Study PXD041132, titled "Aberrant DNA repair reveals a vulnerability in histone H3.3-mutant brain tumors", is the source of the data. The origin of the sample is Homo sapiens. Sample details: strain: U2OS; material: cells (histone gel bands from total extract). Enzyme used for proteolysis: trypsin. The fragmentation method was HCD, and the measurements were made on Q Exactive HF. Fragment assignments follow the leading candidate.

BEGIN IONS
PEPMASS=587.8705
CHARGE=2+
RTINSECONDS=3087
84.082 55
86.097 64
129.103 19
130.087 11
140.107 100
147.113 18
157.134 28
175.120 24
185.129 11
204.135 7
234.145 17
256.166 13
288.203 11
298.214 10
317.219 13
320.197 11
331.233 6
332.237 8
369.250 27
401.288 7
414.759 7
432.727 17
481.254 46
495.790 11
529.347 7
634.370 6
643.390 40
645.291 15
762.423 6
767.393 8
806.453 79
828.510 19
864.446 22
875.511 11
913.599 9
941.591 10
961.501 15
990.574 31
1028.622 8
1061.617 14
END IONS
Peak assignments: y1 +K = 147.113, y2 +S = 234.145, b6 = 828.510, b6^2 = 414.759, b7 +L = 941.591, b8 +S = 1028.622, y1-18 = 129.103, y1-17 = 130.087, a7 = 913.599, imm(K-17) = 84.082, imm(L/I) = 86.097
Interpretation: IRK(+56.03)LFNLSK - 0.35